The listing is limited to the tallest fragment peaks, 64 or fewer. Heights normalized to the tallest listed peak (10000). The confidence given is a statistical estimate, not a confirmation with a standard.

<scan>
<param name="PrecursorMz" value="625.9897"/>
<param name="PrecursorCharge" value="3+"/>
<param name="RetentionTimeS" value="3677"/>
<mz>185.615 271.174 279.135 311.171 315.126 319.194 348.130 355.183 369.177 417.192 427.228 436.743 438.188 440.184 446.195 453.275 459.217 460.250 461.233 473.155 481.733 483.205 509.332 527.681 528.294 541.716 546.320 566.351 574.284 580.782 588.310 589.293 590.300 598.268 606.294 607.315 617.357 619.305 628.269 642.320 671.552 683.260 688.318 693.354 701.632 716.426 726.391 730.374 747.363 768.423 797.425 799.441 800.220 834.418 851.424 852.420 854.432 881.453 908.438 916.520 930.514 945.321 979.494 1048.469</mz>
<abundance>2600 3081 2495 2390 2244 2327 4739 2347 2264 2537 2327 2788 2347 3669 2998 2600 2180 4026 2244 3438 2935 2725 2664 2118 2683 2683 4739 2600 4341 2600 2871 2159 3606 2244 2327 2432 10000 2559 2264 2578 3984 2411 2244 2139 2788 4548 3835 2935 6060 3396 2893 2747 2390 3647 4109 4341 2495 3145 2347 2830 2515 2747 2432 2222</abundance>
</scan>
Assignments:
* 546.320 = y6
* 617.357 = y7
* 716.426 = y8
* 747.363 = b7
Best hit: IVFDSANVDQAVAGALASK 60% / another sequence or form 40%
Observed mass: 1874.947 Da

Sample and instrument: Sample conditions: organism: Macaca fascicularis; material: sperm. Digest: trypsin. Instrument used: timsTOF Pro.